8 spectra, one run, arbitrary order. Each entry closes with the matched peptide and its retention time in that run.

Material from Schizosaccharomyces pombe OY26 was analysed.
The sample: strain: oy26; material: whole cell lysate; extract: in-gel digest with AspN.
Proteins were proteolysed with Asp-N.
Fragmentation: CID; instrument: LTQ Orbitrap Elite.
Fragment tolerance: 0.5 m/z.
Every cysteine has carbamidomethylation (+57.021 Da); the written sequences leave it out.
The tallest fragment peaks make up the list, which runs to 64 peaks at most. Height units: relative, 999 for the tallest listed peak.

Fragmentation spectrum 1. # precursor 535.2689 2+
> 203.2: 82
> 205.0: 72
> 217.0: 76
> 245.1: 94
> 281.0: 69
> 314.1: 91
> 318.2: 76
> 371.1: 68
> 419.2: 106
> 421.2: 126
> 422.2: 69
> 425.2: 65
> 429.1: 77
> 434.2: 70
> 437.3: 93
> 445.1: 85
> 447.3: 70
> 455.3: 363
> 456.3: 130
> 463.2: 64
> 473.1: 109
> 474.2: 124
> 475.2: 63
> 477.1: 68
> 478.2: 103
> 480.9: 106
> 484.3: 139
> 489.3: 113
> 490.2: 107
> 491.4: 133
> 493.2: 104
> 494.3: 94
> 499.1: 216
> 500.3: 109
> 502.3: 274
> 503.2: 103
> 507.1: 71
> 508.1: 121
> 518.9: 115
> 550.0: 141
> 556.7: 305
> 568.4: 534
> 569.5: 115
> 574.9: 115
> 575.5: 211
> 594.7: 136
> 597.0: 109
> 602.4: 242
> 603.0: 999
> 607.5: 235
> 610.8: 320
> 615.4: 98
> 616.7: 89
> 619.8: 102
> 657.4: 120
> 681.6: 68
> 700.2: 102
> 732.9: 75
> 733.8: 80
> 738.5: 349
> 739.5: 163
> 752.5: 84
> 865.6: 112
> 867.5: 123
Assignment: DSEGLIHLW
Confidence: near certain, 99%
Interpreted peaks:
* 205.0 = y1
* 318.2 = y2
* 455.3 = y3
* 568.4 = y4
* 738.5 = y6
* 867.5 = y7
* 434.2 = y7²⁺
* 203.2 = b2
* 502.3 = b5
* 615.4 = b6
* 752.5 = b7
* 865.6 = b8
* 425.2 = y7-H2O²⁺
* 314.1 = b3-H2O
* 371.1 = b4-H2O
* 484.3 = b5-H2O
* 456.3 = y3 iso1
* 503.2 = b5 iso1
* 569.5 = y4 iso1
* 739.5 = y6 iso1
Recorded at 104.0 min

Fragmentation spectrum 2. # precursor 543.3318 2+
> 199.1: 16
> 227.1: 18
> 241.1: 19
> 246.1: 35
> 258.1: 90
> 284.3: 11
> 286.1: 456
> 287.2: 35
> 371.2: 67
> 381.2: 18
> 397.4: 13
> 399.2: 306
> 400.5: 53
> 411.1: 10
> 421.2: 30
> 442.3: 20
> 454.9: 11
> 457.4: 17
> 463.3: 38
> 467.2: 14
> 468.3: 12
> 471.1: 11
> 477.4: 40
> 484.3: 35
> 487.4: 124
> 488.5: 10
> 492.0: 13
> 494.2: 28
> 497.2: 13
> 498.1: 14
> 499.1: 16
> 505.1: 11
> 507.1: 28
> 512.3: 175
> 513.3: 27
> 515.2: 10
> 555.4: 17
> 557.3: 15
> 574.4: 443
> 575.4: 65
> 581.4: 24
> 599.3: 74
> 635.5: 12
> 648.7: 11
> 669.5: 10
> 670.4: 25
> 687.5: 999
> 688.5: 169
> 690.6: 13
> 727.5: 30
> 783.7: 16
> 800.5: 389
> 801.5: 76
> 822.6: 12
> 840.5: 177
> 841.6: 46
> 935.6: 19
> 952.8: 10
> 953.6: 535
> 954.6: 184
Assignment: DGLILSKLIN
Confidence: near certain, 99%
Interpreted peaks:
* 246.1 = y2
* 487.4 = y4
* 574.4 = y5
* 687.5 = y6
* 800.5 = y7
* 286.1 = b3
* 399.2 = b4
* 512.3 = b5
* 599.3 = b6
* 727.5 = b7
* 840.5 = b8
* 953.6 = b9
* 670.4 = y6-NH3
* 494.2 = b5-H2O
* 581.4 = b6-H2O
* 258.1 = a3
* 371.2 = a4
* 484.3 = a5
* 488.5 = y4 iso1
* 513.3 = b5 iso1
* 575.4 = y5 iso1
* 688.5 = y6 iso1
* 801.5 = y7 iso1
* 841.6 = b8 iso1
* 954.6 = b9 iso1
Recorded at 100.5 min

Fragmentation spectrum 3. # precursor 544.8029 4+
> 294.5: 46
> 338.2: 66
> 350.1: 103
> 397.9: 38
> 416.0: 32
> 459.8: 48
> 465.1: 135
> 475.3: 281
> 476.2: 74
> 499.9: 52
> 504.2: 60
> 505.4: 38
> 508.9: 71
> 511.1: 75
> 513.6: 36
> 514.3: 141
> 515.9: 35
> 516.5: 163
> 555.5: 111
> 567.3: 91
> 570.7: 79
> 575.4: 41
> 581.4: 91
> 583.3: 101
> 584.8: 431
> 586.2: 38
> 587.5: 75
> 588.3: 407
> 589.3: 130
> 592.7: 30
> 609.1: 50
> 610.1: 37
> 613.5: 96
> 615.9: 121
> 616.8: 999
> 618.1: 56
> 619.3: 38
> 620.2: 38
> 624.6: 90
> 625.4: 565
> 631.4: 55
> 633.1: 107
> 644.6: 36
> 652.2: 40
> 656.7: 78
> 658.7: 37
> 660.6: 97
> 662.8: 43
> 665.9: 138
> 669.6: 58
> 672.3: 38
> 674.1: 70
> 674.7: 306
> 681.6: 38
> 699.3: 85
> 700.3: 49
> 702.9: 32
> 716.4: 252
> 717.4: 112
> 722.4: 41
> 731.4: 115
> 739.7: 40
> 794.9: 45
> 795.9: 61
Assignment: DSVKRLGTYIDVLQIHRY
Confidence: near certain, 99%
Interpreted peaks:
* 338.2 = y2
* 475.3 = y3
* 588.3 = y4
* 716.4 = y5
* 660.6 = y10²⁺
* 583.3 = y14³⁺
* 586.2 = b5
* 567.3 = b10²⁺
* 674.7 = b12²⁺
* 615.9 = b11-H2O²⁺
* 699.3 = b6 or y5-NH3
* 476.2 = y3 iso1
* 589.3 = y4 iso1
* 717.4 = y5 iso1
Recorded at 80.1 min

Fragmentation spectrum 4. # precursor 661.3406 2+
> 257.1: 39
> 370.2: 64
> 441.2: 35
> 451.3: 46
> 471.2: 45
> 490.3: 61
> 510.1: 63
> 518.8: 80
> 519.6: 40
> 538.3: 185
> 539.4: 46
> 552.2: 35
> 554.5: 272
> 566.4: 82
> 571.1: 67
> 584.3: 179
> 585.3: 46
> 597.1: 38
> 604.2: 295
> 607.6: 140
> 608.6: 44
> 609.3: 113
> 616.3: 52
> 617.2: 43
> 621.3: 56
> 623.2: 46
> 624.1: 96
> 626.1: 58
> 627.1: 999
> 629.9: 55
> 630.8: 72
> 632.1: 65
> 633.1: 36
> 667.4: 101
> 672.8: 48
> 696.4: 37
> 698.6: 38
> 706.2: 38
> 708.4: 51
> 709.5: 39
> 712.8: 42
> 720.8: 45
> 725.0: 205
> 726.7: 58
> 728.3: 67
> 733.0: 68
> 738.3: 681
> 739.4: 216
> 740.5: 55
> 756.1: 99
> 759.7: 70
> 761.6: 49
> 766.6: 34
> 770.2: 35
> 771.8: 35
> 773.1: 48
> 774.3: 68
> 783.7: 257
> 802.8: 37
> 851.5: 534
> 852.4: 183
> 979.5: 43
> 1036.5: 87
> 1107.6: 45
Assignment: DVAGKIAESFER
Confidence: near certain, 99%
Interpreted peaks:
* 451.3 = y3
* 538.3 = y4
* 667.4 = y5
* 738.3 = y6
* 851.5 = y7
* 979.5 = y8
* 490.3 = y8²⁺
* 1036.5 = y9
* 518.8 = y9²⁺
* 1107.6 = y10
* 554.5 = y10²⁺
* 604.2 = y11²⁺
* 471.2 = b5
* 584.3 = b6
* 566.4 = b6-H2O
* 539.4 = y4 iso1
* 585.3 = b6 iso1
* 739.4 = y6 iso1
* 852.4 = y7 iso1
Recorded at 71.3 min

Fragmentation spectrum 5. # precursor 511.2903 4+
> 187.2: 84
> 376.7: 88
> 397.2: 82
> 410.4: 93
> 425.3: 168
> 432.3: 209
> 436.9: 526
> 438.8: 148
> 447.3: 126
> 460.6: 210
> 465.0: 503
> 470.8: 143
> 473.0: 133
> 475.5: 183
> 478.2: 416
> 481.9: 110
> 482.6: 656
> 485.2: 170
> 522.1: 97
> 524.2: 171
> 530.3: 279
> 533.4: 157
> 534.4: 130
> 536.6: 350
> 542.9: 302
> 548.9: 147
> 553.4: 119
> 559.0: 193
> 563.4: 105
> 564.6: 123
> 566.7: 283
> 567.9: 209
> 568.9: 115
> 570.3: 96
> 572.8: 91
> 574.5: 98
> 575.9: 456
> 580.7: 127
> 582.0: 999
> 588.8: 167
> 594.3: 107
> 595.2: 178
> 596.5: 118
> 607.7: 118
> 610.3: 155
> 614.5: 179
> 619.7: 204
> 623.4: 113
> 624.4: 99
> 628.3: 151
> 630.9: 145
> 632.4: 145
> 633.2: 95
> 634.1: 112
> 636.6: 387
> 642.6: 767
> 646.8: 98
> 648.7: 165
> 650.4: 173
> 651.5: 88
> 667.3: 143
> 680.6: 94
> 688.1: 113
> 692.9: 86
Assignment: DALHETLQLKAATPKAVHV
Confidence: near certain, 99%
Interpreted peaks:
* 425.3 = y4
* 553.4 = y5
* 650.4 = y6
* 447.3 = y9²⁺
* 582.0 = y16³⁺
* 187.2 = b2
* 667.3 = b6
* 465.0 = b13³⁺
* 642.6 = b18³⁺
* 651.5 = y6 iso1
Recorded at 69.5 min

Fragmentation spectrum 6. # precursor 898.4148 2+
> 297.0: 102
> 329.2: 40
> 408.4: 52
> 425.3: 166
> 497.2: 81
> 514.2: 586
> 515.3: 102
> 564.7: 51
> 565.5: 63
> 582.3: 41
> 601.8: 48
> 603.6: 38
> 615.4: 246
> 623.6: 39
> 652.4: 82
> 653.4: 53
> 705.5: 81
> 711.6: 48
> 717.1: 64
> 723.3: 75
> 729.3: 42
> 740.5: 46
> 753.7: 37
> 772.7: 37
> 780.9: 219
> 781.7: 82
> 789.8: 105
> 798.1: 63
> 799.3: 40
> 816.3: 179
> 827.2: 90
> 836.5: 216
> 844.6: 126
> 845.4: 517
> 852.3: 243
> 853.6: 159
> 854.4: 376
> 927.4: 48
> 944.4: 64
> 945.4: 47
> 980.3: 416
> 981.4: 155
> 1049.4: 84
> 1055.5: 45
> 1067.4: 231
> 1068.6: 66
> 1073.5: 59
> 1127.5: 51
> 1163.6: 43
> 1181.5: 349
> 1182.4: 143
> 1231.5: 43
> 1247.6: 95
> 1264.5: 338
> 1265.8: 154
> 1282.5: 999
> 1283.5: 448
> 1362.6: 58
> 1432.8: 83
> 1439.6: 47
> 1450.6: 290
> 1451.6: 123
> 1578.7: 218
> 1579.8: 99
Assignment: DAAVHASAEQSNTPAQQA
Confidence: near certain, 99%
Interpreted peaks:
* 514.2 = y5
* 615.4 = y6
* 729.3 = y7
* 816.3 = y8
* 944.4 = y9
* 1073.5 = y10
* 1231.5 = y12
* 1439.6 = y14
* 652.4 = b7
* 723.3 = b8
* 852.3 = b9
* 980.3 = b10
* 1067.4 = b11
* 1181.5 = b12
* 1282.5 = b13
* 1450.6 = b15
* 1578.7 = b16
* 789.8 = b16²⁺
* 497.2 = y5-NH3
* 927.4 = y9-NH3
* 1055.5 = y10-H2O
* 1127.5 = y11-NH3
* 1049.4 = b11-H2O
* 1163.6 = b12-H2O
* 1264.5 = b13-H2O
* 1362.6 = b14-NH3
* 515.3 = y5 iso1
* 945.4 = y9 iso1
* 981.4 = b10 iso1
* 1068.6 = b11 iso1
* 1182.4 = b12 iso1
* 1283.5 = b13 iso1
* 1451.6 = b15 iso1
* 1579.8 = b16 iso1
Recorded at 46.1 min

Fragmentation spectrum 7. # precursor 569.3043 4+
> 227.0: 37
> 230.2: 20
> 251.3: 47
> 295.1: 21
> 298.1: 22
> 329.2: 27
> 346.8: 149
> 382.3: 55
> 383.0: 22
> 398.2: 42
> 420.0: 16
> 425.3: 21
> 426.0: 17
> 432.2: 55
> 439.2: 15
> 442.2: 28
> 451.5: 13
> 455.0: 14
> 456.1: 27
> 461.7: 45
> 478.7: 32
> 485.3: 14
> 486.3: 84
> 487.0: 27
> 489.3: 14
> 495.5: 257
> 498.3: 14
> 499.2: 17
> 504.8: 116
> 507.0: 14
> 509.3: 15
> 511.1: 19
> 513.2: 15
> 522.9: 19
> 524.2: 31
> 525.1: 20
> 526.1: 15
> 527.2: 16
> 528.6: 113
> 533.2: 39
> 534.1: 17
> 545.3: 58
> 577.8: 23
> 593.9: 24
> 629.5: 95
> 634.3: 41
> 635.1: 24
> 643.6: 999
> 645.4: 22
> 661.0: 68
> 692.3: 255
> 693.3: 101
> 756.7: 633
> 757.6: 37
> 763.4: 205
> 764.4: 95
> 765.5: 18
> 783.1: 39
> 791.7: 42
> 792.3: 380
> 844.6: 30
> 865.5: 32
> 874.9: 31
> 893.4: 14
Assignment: DNVIKAIREVFPEAFIHFE
Confidence: near certain, 99%
Interpreted peaks:
* 295.1 = y2
* 432.2 = y3
* 545.3 = y4
* 692.3 = y5
* 346.8 = y5²⁺
* 763.4 = y6
* 495.5 = y8²⁺
* 329.2 = b3
* 442.2 = b4
* 643.6 = b11²⁺
* 756.7 = b13²⁺
* 504.8 = b13³⁺
* 792.3 = b14²⁺
* 528.6 = b14³⁺
* 865.5 = b15²⁺
* 425.3 = b4-NH3
* 693.3 = y5 iso1
* 764.4 = y6 iso1
Recorded at 114.3 min

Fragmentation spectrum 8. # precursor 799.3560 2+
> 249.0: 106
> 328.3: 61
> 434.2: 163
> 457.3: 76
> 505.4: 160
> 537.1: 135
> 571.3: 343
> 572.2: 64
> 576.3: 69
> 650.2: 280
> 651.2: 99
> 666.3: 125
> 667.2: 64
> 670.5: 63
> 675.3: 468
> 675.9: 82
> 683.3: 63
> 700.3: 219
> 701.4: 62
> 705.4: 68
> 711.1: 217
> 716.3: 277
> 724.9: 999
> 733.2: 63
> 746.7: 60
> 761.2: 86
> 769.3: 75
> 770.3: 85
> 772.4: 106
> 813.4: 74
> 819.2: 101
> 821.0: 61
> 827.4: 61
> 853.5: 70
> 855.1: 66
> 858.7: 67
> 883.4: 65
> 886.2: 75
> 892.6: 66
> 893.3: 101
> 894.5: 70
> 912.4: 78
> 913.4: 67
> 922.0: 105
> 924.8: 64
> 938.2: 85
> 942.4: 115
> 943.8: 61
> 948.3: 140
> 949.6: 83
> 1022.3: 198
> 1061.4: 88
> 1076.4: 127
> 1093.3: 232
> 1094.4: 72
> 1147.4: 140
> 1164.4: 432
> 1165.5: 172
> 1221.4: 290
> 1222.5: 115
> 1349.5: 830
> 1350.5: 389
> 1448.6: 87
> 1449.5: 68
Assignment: DYEELENEAAGKVM
Confidence: near certain, 99%
Interpreted peaks:
* 249.0 = y2
* 434.2 = y4
* 505.4 = y5
* 576.3 = y6
* 705.4 = y7
* 819.2 = y8
* 948.3 = y9
* 1061.4 = y10
* 537.1 = b4
* 650.2 = b5
* 893.3 = b7
* 1022.3 = b8
* 1093.3 = b9
* 1164.4 = b10
* 1221.4 = b11
* 1349.5 = b12
* 675.3 = b12²⁺
* 1448.6 = b13
* 724.9 = b13²⁺
* 761.2 = b6-H2O
* 1076.4 = b9-NH3
* 1147.4 = b10-NH3
* 651.2 = b5 iso1
* 894.5 = b7 iso1
* 1094.4 = b9 iso1
* 1165.5 = b10 iso1
* 1222.5 = b11 iso1
* 1350.5 = b12 iso1
* 1449.5 = b13 iso1
Recorded at 84.2 min